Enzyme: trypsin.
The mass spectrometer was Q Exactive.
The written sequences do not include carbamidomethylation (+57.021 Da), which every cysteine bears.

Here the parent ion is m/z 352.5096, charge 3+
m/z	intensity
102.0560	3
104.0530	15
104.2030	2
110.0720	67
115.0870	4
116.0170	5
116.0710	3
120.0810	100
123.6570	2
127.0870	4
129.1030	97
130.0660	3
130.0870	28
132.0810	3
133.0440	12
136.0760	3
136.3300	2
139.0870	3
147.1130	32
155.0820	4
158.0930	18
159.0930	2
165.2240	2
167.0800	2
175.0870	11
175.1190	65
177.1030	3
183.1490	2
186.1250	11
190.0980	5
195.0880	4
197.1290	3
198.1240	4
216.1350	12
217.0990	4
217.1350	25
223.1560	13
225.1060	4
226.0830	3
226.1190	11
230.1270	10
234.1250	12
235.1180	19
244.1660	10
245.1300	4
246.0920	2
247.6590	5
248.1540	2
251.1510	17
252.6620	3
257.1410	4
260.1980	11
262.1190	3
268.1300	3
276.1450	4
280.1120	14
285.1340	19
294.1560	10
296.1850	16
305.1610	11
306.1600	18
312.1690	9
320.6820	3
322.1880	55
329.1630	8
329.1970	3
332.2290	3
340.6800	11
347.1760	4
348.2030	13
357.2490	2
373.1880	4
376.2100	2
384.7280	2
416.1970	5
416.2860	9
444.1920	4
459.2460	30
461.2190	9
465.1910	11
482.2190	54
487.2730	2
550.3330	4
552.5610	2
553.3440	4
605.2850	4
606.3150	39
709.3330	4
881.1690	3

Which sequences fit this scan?
SKMNICFR (0.99)

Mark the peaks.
[(175.1190, "y1"), (322.1880, "y2"), (482.2190, "y3"), (216.1350, "b2"), (347.1760, "b3"), (461.2190, "b4"), (158.0930, "y1-17"), (305.1610, "y2-17"), (465.1910, "y3-17"), (198.1240, "b2-18"), (329.1630, "b3-18"), (444.1920, "b4-17"), (487.2730, "internal KMNI"), (104.0530, "immonium M"), (120.0810, "immonium F"), (133.0440, "immonium C(cam)")]

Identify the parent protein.
phosphoserine transaminase (ser-7, Q7RWH9), residues 361 to 368.

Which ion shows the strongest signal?
What appears at m/z 120.0810 is immonium F, namely the immonium ion of phenylalanine.

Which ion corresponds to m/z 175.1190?
m/z 175.1190 represents y1, namely the last residue (R), charge 1+.